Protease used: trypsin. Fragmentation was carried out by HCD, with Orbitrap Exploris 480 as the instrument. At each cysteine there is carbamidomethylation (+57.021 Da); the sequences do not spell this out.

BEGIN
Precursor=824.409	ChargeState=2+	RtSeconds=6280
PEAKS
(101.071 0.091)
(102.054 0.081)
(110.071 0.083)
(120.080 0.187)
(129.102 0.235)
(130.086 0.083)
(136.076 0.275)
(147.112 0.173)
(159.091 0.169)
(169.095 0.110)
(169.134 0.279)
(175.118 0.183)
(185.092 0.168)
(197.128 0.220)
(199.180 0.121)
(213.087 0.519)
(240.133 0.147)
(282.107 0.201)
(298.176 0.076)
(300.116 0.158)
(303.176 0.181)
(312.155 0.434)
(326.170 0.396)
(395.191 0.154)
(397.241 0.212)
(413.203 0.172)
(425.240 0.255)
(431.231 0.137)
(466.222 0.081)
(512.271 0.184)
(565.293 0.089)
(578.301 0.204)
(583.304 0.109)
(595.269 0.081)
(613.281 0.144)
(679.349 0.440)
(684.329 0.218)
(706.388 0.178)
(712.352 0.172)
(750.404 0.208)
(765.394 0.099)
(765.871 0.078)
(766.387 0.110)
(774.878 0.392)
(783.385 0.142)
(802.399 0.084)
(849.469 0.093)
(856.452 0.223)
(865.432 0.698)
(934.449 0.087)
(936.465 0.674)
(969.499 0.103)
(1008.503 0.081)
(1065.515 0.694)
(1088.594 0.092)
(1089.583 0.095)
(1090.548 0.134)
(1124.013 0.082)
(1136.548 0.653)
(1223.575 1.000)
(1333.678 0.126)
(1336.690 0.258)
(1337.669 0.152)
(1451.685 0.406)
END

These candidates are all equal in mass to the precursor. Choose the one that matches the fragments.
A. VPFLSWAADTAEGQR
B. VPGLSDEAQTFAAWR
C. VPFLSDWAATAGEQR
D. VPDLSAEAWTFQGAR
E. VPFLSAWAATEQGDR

(D)
Matched b and y ions per candidate: 5 for A, 4 for B, 5 for C, 19 for D and 4 for E.

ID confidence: 0.99
Peak labels:
y1+	175.118
y3+	303.176
y4+	431.231
y5+	578.301
y6+	679.349
y7+	865.432
y8+	936.465
y9+	1065.515
y10+	1136.548
y11+	1223.575
y13+	1451.685
y14++	774.878
b2+	197.128
b3+	312.155
b4+	425.240
b5+	512.271
b6+	583.304
b7+	712.352
b8+	783.385
y14-H2O++	765.871
b6-H2O+	565.293
a2+	169.134
a4+	397.241
internal PD-CO	185.092
internal PD	213.087
internal PDL	326.170
internal PDLS	413.203
internal PDLSAE	613.281
imm. Q	101.071
imm. E	102.054
imm. F	120.080
imm. W	159.091